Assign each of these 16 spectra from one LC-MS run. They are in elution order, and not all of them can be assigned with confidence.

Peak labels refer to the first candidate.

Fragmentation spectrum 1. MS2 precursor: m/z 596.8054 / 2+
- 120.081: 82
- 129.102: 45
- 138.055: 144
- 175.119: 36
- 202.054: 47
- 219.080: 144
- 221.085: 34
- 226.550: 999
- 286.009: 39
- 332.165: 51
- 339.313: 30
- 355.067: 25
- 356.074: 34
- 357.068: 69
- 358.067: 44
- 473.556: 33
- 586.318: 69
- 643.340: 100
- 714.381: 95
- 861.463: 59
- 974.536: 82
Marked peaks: 586.318 -> y6 | 643.340 -> y7 +G | 714.381 -> y8 +A | 861.463 -> y9 +F | 974.536 -> y10 +L | 219.080 -> b2 +AM(ox) | 332.165 -> b3 +L | 129.102 -> y1-H2O | 120.081 -> imm(F)
Sequence: AM(ox)LFAGPPSTGK
Chance of being right: 90%

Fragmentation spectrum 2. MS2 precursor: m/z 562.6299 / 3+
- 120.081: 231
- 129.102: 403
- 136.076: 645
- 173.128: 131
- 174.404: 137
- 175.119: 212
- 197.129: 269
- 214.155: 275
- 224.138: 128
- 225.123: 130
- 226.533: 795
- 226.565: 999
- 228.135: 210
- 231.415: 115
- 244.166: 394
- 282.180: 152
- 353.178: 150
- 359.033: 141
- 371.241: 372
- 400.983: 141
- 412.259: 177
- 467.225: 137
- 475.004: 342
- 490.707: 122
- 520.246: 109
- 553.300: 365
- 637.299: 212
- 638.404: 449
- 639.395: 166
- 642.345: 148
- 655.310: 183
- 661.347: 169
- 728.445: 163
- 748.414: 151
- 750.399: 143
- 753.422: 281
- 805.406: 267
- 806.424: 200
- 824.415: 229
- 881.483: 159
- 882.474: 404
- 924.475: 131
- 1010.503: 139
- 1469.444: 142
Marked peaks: 244.166 -> y2 +PK | 412.259 -> y4 +PA | 642.345 -> y6 +ET | 805.406 -> y7 +Y | 467.225 -> b4 | 655.310 -> b6 +ST | 881.483 -> b8 +IL | 129.102 -> y1-H2O | 637.299 -> b6-H2O | 173.128 -> a2 | 136.076 -> imm(Y)
Sequence: SLEHSTILYETPAPK
Chance of being right: 90%

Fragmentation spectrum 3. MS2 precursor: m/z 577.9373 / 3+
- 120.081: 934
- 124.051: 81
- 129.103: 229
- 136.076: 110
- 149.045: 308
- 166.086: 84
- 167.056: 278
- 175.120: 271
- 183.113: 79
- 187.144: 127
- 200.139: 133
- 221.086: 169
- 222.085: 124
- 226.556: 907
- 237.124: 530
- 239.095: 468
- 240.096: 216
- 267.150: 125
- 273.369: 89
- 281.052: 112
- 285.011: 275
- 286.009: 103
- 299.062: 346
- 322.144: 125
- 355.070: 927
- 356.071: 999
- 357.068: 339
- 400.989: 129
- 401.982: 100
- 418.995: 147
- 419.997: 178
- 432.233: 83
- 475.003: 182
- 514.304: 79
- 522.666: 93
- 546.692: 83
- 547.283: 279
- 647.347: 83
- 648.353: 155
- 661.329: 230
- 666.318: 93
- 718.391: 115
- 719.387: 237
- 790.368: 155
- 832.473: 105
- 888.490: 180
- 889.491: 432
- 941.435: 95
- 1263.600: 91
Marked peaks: 175.120 -> y1 +R | 547.283 -> y5 | 661.329 -> y6 +N | 790.368 -> y7 +E | 666.318 -> b5 | 237.124 -> y4-NH3++ | 267.150 -> a2 | 120.081 -> imm(F)
Sequence: FFKQDFEENGSLDR
Chance of being right: 90%

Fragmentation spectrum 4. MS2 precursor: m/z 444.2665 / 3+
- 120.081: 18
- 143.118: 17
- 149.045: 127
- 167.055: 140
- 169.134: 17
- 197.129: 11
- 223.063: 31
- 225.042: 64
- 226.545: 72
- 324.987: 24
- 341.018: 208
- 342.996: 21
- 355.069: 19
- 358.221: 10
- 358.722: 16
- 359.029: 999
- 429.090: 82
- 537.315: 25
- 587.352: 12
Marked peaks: 537.315 -> y5
Sequence: IPVSGINIGPVHK
Chance of being right: 60%

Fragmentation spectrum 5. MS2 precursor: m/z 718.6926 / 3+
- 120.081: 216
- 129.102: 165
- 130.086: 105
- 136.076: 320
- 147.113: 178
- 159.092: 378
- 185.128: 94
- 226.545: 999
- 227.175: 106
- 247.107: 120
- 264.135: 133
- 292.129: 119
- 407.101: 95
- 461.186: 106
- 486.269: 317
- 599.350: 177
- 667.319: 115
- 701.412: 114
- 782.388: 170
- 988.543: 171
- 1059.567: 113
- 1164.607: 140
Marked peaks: 147.113 -> y1 +K | 486.269 -> y5 | 599.350 -> y6 +L | 1164.607 -> y11 | 782.388 -> y15++ | 292.129 -> b2 +QY | 129.102 -> y1-H2O | 130.086 -> y1-NH3 | 461.186 -> b3-NH3 | 264.135 -> a2 | 227.175 -> internal-IL | 136.076 -> imm(Y) | 159.092 -> imm(W)
Sequence: QYWLDQGVAEDHILPGNAK
Chance of being right: 90%

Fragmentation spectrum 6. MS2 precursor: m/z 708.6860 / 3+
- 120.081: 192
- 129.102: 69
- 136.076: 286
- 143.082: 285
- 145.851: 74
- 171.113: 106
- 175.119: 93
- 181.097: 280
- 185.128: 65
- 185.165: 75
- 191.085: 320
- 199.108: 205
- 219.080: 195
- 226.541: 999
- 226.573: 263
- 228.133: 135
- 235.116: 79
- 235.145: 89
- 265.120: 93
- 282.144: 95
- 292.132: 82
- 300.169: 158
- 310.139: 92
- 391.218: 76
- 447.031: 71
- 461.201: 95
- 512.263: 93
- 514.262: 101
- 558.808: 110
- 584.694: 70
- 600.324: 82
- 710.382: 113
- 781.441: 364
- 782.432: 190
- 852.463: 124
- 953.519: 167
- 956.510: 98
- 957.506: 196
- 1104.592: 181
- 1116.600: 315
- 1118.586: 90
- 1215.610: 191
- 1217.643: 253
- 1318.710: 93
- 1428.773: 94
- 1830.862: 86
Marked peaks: 175.119 -> y1 +R | 781.441 -> y7 | 391.218 -> y7++ | 852.463 -> y8 +A | 953.519 -> y9 +T | 1215.610 -> y11 +FD | 219.080 -> b2 +SM | 191.085 -> a2 | 120.081 -> imm(F) | 136.076 -> imm(Y)
Sequence: SMEYSVIVFDTAPTGHTLR
Chance of being right: 90%

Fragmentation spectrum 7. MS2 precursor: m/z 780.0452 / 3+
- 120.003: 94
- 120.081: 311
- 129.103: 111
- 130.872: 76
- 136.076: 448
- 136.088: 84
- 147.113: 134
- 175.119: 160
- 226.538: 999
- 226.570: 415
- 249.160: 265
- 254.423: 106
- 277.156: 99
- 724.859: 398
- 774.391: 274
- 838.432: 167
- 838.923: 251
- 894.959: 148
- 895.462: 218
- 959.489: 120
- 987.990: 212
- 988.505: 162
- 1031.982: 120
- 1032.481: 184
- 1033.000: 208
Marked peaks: 175.119 -> y1 +R | 724.859 -> y12++ | 774.391 -> y13++ +V | 838.432 -> y14++ +Q | 894.959 -> y15++ +L | 959.489 -> y16++ +E | 987.990 -> y17++ +G | 120.081 -> imm(F) | 136.076 -> imm(Y) | 895.462 -> y15++ isotope
Sequence: DTFGELQVPADRYWGAQTQR
Chance of being right: 90%

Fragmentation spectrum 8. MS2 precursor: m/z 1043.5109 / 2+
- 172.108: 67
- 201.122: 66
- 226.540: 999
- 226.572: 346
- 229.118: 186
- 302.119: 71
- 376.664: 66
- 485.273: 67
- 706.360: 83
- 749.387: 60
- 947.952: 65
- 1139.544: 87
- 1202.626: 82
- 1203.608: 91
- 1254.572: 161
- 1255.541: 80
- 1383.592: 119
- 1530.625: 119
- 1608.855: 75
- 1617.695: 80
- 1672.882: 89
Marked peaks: 706.360 -> y8 | 1202.626 -> y14 | 1139.544 -> b12 | 485.273 -> y6-NH3
Sequence: GAPGMPEMLGPTGALM(ox)GAGLGGK
Chance of being right: 60%

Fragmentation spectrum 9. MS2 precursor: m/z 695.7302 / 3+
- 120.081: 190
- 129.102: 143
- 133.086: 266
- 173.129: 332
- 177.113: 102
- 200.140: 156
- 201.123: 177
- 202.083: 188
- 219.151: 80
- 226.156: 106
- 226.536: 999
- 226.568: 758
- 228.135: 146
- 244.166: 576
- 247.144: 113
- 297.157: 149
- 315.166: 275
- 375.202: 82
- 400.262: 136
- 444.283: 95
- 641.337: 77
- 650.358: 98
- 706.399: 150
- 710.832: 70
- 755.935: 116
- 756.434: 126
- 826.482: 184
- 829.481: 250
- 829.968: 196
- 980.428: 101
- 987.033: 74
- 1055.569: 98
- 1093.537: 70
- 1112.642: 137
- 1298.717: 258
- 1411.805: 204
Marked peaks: 244.166 -> y2 +PK | 444.283 -> y4 +SL | 826.482 -> y7 +PWV | 1112.642 -> y10 +GTK | 1298.717 -> y12 +GE | 1411.805 -> y13 +I | 706.399 -> y13++ | 755.935 -> y14++ +V | 829.481 -> y15++ +F | 201.123 -> b2 +IS | 315.166 -> b3 +N | 129.102 -> y1-H2O | 226.156 -> y2-H2O | 641.337 -> y12-NH3++ | 297.157 -> b3-H2O | 173.129 -> a2 | 200.140 -> internal-NI-CO | 202.083 -> internal-SN | 219.151 -> internal-FV-CO | 228.135 -> internal-NI | 247.144 -> internal-FV | 375.202 -> internal-NIF | 120.081 -> imm(F) | 756.434 -> y14++ isotope
Sequence: ISNIFVIGEGTKPWVSLPK
Chance of being right: 50%
Other contenders: ISNIFVLGEGTKPWVSLPK (50%)
Mass alone cannot separate the I and L versions.

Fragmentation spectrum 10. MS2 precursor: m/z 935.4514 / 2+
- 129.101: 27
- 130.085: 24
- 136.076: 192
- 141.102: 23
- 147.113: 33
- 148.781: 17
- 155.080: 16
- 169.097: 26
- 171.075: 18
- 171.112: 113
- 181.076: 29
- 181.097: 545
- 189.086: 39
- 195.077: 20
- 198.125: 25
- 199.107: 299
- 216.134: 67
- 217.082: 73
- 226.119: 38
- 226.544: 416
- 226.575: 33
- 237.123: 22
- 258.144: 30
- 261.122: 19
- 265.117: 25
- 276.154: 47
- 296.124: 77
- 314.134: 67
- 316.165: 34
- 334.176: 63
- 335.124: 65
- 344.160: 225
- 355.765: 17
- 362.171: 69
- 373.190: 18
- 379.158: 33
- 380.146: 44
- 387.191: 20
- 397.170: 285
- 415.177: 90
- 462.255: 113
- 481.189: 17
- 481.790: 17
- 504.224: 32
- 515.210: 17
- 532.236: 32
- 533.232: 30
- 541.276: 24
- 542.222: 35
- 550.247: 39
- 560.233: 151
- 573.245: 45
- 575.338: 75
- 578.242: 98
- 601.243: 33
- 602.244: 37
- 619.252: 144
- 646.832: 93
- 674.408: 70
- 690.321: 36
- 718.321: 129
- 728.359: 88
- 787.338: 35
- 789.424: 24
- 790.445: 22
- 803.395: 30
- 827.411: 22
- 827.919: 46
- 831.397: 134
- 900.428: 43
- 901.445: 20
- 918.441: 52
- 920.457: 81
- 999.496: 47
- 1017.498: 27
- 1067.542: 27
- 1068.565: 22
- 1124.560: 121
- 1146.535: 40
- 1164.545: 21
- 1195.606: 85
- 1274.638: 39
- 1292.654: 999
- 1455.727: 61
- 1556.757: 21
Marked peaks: 147.113 -> y1 +K | 276.154 -> y2 +E | 462.255 -> y4 +SV | 575.338 -> y5 +I | 674.408 -> y6 +V | 789.424 -> y7 +D | 1067.542 -> y9 +FM | 1124.560 -> y10 +G | 1195.606 -> y11 +A | 1292.654 -> y12 +P | 646.832 -> y12++ | 1455.727 -> y13 +Y | 728.359 -> y13++ | 1556.757 -> y14 +T | 827.411 -> y15++ +P | 217.082 -> b2 +TD | 314.134 -> b3 +P | 415.177 -> b4 +T | 578.242 -> b5 +Y | 129.101 -> y1-H2O | 130.085 -> y1-NH3 | 258.144 -> y2-H2O | 1274.638 -> y12-H2O | 296.124 -> b3-H2O | 397.170 -> b4-H2O | 560.233 -> b5-H2O | 189.086 -> a2 | 550.247 -> a5 | 141.102 -> internal-PA-CO | 169.097 -> internal-PA | 171.112 -> internal-PT-CO | 181.097 -> internal-PT-H2O | 199.107 -> internal-PT | 226.119 -> internal-PAG | 237.123 -> internal-TY-CO | 261.122 -> internal-YP | 265.117 -> internal-TY | 344.160 -> internal-PTY-H2O | 362.171 -> internal-PTY | 504.224 -> internal-PAGFM | 619.252 -> internal-PAGFMD | 136.076 -> imm(Y)
Sequence: TDPTYPAGFMDVISVEK
Chance of being right: 99%

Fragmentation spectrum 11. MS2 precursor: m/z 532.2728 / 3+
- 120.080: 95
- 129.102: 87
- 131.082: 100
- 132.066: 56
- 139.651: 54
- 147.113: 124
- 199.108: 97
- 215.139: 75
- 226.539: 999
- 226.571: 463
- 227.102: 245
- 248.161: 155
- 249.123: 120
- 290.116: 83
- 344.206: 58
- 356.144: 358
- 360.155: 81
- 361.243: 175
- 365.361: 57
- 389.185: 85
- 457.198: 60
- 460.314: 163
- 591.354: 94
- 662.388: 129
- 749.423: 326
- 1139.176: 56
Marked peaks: 147.113 -> y1 +K | 248.161 -> y2 +T | 361.243 -> y3 +L | 460.314 -> y4 +V | 591.354 -> y5 +M | 662.388 -> y6 +A | 749.423 -> y7 +S | 129.102 -> y1-H2O | 360.155 -> b3-H2O | 249.123 -> a2 | 290.116 -> internal-SAM | 356.144 -> internal-PEE | 389.185 -> internal-SAMV | 120.080 -> imm(F)
Sequence: EFTPEEISAMVLTK
Chance of being right: 99%

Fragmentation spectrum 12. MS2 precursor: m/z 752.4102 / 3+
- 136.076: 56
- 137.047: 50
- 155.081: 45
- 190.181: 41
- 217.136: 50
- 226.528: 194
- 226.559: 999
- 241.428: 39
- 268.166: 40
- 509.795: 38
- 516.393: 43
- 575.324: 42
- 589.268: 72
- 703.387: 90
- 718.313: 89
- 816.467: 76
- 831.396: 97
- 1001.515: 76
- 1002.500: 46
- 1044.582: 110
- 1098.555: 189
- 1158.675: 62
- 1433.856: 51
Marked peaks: 589.268 -> y6 | 718.313 -> y7 +E | 831.396 -> y8 +I | 1001.515 -> y10 +GI | 1098.555 -> y11 +P | 575.324 -> b6 | 703.387 -> b7 +Q | 816.467 -> b8 +I | 1044.582 -> b10 +LD | 268.166 -> internal-LPG
Sequence: VHGAPIQILDLPGIIEGANDGR
Chance of being right: 90%

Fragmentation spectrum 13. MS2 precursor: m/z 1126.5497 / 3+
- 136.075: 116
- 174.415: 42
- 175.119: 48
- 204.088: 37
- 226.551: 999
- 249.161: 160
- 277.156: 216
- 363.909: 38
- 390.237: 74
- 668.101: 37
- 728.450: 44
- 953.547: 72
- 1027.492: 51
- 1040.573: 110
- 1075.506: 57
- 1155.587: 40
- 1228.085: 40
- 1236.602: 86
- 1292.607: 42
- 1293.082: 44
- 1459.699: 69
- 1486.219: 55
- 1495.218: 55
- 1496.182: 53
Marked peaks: 175.119 -> y1 +R | 953.547 -> y8 | 1040.573 -> y9 +S | 1155.587 -> y10 +D | 1236.602 -> y21++ | 277.156 -> b2 +YL | 390.237 -> b3 +I | 1228.085 -> y21-NH3++ | 1486.219 -> y26-NH3++ | 249.161 -> a2 | 136.075 -> imm(Y)
Sequence: YLIATSEQPISAFHSDEWFDSPETQLPIR
Chance of being right: 90%

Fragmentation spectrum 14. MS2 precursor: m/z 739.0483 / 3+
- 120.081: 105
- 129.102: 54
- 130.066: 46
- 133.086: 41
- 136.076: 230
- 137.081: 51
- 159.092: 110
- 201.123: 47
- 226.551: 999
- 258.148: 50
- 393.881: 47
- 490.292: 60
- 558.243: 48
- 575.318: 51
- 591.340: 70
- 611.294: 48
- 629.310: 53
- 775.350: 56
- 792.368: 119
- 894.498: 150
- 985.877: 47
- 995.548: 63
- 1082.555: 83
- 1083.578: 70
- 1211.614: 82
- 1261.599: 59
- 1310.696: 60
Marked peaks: 490.292 -> y4 | 591.340 -> y5 +T | 894.498 -> y8 +GVF | 995.548 -> y9 +T | 1211.614 -> y11 +ES | 1310.696 -> y12 +V | 629.310 -> b7 | 792.368 -> b8 +Y | 129.102 -> y1-H2O | 258.148 -> y2-H2O | 611.294 -> b7-H2O | 120.081 -> imm(F) | 136.076 -> imm(Y) | 159.092 -> imm(W) | 137.081 -> imm(Y) isotope
Sequence: WGSVGAAYIVESTGVFTTIEK
Chance of being right: 90%

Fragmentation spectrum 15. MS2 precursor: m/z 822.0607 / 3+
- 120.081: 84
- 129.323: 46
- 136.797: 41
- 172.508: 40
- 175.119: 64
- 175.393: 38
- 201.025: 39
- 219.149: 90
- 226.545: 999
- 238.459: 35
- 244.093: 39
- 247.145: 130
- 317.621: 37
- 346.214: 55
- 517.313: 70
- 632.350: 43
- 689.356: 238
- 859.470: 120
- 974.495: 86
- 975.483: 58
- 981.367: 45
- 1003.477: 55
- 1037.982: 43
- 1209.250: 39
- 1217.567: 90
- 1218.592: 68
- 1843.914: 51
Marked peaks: 175.119 -> y1 +R | 517.313 -> y4 +QTL | 689.356 -> y6 +GD | 859.470 -> y8 +GL | 974.495 -> y9 +D | 1217.567 -> y11 +DQ | 247.145 -> b2 +VF | 346.214 -> b3 +V | 1003.477 -> b9 | 219.149 -> a2 | 975.483 -> a9 | 120.081 -> imm(F)
Sequence: VFVLDEADNMLDQDGLGDQTLR
Chance of being right: 90%

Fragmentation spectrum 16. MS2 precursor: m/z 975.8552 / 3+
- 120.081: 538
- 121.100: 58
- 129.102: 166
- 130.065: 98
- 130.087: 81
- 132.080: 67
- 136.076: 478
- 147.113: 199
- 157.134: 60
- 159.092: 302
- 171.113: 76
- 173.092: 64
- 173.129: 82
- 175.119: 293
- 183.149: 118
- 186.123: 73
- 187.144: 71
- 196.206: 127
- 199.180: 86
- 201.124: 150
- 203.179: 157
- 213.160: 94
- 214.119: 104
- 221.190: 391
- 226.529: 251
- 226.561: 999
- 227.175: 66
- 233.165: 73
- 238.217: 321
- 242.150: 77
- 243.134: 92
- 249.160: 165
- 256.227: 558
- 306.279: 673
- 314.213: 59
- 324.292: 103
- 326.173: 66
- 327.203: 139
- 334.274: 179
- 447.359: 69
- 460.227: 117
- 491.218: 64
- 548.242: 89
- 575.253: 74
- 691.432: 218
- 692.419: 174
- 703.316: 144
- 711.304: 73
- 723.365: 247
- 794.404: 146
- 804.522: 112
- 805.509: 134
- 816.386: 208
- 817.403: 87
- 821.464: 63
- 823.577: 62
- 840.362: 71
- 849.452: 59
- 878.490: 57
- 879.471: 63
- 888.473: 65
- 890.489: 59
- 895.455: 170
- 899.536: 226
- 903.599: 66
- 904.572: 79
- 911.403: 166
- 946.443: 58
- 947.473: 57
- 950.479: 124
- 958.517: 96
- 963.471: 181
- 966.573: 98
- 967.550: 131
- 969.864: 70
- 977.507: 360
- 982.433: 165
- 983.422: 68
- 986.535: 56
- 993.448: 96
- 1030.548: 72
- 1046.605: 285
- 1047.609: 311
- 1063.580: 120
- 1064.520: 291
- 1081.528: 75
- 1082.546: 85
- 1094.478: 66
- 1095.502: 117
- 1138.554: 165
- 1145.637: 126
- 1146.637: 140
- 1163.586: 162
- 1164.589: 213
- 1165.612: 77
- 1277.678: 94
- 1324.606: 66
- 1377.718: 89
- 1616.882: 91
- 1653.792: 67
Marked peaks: 147.113 -> y1 +K | 950.479 -> y8 | 1063.580 -> y9 +I | 1277.678 -> y11 +LT | 214.119 -> b2 +NV | 327.203 -> b3 +L | 986.535 -> b10 | 129.102 -> y1-H2O | 130.087 -> y1-NH3 | 186.123 -> a2 | 969.864 -> p-H2O+++ | 120.081 -> imm(F)
Sequence: NVLIFDLGGGTFDVSLLTIEEGIFEVK
Chance of being right: 90%

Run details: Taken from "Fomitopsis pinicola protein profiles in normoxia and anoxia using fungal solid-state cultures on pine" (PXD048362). Source species: Fomitopsis pinicola. Digestion of the proteins employed trypsin. Analysis was carried out on Orbitrap Exploris 480.